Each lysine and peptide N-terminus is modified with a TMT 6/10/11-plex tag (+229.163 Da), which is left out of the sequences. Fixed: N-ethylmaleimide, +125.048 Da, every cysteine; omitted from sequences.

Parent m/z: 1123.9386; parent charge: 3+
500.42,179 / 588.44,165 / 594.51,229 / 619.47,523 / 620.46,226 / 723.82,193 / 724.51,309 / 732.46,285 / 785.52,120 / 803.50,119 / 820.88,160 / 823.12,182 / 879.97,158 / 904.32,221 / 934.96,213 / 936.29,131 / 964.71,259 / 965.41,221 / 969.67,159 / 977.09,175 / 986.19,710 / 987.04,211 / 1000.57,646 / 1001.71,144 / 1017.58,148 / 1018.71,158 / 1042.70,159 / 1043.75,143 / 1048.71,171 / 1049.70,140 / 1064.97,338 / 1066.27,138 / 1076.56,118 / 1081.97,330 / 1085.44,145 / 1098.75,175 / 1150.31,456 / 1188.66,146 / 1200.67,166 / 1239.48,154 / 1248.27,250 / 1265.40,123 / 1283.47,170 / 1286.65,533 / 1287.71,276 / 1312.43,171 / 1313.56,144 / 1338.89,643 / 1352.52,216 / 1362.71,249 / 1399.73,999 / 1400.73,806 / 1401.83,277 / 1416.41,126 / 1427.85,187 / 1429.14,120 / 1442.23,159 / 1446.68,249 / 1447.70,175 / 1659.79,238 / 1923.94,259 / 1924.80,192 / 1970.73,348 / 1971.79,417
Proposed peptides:
* GTSLQSTILGVIPNTPDPASDTQDLPPLHR (high, 90%)
Modified residues: only the fixed ones
Theoretical neutral mass: 3368.7779 Da
Precursor error: +4.8 ppm
Matched intensity: 46%
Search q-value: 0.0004
Source protein: Lon protease homolog 2, peroxisomal (Lonp2, Q9DBN5)
Residues: 49-78
Precursor neutral mass: 3368.794 Da
What each peak is:
- 1399.73: b12
- 1400.73: b12 13C
- 986.19: y18^2+
- 1286.65: b11
- 619.47: y5
- 1971.79: y18 13C
- 1970.73: y18
- 732.46: y6
- 1287.71: b11 13C
- 1923.94: b17
- 1446.68: y13
- 620.46: y5 13C
- 904.32: b7
- 723.82: y13^2+
- 1924.80: b17 13C
- 977.09: y18-18^2+
- 1447.70: y13 13C
- 588.44: b4
- 820.88: y15-18^2+
- 1042.70: y19^2+
- 1017.58: b8
- 803.50: b6
- 1076.56: y9

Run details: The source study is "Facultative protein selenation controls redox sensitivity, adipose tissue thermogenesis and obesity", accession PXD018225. Biological source: Mus musculus. Digestion was done with trypsin. MS instrument: LTQ Orbitrap Velos | fragmentation: CID. Expect fragment mass errors of up to 0.5 m/z.